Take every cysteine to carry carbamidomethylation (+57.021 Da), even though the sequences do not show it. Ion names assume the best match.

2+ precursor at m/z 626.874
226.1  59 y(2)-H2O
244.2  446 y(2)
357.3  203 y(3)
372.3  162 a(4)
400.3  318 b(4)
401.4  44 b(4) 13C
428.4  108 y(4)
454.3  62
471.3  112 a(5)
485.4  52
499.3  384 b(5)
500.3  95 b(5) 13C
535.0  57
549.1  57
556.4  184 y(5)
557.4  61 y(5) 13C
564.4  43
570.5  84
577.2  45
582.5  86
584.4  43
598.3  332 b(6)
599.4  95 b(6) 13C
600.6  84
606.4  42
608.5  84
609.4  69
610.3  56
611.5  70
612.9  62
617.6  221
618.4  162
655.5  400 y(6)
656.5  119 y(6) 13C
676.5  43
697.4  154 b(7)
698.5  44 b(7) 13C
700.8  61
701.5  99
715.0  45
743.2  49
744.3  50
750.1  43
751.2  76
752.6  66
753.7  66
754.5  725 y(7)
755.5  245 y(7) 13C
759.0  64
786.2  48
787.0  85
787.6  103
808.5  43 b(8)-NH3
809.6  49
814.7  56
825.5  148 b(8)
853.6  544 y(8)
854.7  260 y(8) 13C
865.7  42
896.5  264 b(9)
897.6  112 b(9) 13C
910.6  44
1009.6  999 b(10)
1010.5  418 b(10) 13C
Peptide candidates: {"VGGWVVVQAIPK": "almost certain, 99%"}
PTMs: none
Molecular formula: C60H97N15O14
Explained intensity: 74%
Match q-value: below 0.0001

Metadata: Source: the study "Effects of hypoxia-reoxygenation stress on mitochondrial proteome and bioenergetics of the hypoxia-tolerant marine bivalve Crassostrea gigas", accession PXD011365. This one is from Magallana gigas. Conditions of this sample: material: gill mitochondria; extract: phosphoprotein-enriched mitochondrial proteins. The proteins underwent trypsin digestion. Dissociation method: CID. Fragment m/z values are accurate only to about 0.5.